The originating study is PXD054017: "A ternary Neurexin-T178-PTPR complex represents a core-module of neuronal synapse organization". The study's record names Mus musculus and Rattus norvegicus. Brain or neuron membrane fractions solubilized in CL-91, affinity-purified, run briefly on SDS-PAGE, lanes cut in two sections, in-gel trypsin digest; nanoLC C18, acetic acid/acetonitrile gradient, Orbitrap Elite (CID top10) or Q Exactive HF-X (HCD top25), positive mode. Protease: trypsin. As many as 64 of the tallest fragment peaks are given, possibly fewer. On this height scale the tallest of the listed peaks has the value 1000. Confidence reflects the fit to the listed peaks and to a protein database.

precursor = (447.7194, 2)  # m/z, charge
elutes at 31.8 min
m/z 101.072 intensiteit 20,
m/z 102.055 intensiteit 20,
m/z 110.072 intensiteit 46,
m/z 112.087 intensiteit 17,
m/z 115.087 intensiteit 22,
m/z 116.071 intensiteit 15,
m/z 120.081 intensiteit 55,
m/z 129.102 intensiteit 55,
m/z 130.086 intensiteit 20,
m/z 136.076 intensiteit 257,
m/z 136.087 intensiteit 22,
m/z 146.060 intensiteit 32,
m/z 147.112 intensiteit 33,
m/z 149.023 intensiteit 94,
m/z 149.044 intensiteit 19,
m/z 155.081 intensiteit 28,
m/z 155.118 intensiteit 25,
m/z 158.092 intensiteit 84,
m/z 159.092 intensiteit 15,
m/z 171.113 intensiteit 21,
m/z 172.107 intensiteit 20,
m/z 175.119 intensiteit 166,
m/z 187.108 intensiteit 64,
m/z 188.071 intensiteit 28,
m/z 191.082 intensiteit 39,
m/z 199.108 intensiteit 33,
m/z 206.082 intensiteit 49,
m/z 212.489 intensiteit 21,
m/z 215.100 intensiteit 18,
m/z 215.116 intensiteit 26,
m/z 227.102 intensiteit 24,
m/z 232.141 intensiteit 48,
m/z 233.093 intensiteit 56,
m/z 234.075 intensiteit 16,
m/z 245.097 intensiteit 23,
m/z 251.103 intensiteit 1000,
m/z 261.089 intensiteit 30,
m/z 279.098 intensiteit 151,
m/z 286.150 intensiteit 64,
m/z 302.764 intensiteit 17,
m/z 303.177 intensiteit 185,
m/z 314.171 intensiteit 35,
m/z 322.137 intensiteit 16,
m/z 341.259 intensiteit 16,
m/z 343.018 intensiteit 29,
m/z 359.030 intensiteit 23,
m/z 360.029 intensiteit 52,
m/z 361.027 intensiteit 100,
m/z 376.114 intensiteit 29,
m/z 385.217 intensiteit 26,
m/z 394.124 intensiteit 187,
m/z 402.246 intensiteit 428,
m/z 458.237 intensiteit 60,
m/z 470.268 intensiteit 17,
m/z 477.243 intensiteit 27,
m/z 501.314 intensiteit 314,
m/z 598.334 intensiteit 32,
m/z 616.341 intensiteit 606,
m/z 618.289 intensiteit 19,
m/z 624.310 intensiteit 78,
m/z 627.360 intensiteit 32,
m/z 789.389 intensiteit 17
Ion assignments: 175.119 y1 +R; 232.141 y2 +G; 303.177 y3 +A; 402.246 y4 +V; 501.314 y5 +V; 616.341 y6 +D; 279.098 b2 +DY; 394.124 b3 +D; 158.092 y1-NH3; 215.116 y2-NH3; 286.150 y3-NH3; 385.217 y4-NH3; 598.334 y6-H2O; 261.089 b2-H2O; 376.114 b3-H2O; 251.103 a2; 171.113 internal VA; 187.108 internal DV-CO; 215.100 internal DV; 314.171 internal DVV; 112.087 Imm-R-NH3; 136.076 Imm-Y
Best hit: DYDVVAGR
How sure: 99%
Mods: none; Elemental formula: C38H59N11O14; Theoretical neutral mass: 893.4243 Da; Mass error: -0.1 ppm; Explained intensity: 74%; Neutral mass: 893.424 Da